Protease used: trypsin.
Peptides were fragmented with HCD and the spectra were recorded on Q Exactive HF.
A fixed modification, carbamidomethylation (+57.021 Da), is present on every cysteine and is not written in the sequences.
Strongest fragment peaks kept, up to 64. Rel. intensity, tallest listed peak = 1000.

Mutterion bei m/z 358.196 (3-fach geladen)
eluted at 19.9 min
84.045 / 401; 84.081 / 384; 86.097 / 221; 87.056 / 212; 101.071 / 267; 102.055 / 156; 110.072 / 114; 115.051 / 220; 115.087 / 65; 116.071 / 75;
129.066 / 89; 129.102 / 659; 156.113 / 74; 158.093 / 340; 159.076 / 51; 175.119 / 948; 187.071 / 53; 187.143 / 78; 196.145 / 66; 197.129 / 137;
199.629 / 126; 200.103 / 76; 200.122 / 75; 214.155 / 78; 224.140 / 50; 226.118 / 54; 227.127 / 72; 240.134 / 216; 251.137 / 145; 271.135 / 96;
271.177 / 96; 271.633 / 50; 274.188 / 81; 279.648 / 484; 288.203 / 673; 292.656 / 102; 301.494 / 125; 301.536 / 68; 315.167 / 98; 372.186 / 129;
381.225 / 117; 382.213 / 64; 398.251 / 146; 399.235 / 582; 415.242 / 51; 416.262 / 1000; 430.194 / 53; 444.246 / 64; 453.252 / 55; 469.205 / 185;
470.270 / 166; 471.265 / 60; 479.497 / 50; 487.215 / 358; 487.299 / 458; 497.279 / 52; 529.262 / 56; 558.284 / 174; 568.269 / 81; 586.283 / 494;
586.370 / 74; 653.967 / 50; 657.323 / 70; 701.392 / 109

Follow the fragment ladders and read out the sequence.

The precursor sits at m/z 358.196 with charge 3+, so the neutral mass is 1071.566 Da.

y series, C-terminal end first, starting from the mass of water plus a proton (19.018):
y1 175.119: +156.101 = R
y2 288.203: +113.084 = L/I
y3 416.262: +128.059 = Q
y4 487.299: +71.037 = A
y5 586.370: +99.071 = V
y6 701.392: +115.022 = D
Gap between the last y ion and the whole peptide (MH+): 371.18 = a gap, not read here

In the b series, reading runs from the N-terminus and begins at a proton (1.007):
b? 115.051: +114.044 = maybe N, or G + G
b? 372.186: +257.135 = a gap that could be A + W, or E + K, or R + T
b? 487.215: +115.029 = D
b? 586.283: +99.068 = V
b? 657.323: +71.040 = A
Step from the final b ion to the whole peptide (MH+ - H2O): 397.24 = a gap, not read here

Sequence with mass gaps: {114.044}{257.135}DVAQLR. I and L are not distinguished.

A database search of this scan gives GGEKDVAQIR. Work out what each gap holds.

114.044: GG, 114.043 by calculation
257.135: EK, 257.138 by calculation
The whole peptide comes to 1071.567 Da, against 1071.566 measured.

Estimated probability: 99%
Fragment annotation: Imm-E-H2O = 84.045; Imm-K-NH3 = 84.081; Imm-L/I = 86.097; a2 = 87.056; Imm-Q = 101.071; Imm-E = 102.055; b2 = 115.051; y1-NH3 = 158.093; GE-CO internal = 159.076; y1 = 175.119; GE internal = 187.071; AQ internal = 200.103; y3-NH3 2+ = 200.122; y2-NH3 = 271.177; y2 = 288.203; GEK internal = 315.167; b4 = 372.186; y3-H2O = 398.251; y3-NH3 = 399.235; y7 2+ = 415.242; y3 = 416.262; GEKD internal = 430.194; b5-H2O = 469.205; y4-NH3 = 470.270; b5 = 487.215; y4 = 487.299; a6 = 558.284; b6-H2O = 568.269; b6 = 586.283; y5 = 586.370; b7 = 657.323; y6 = 701.392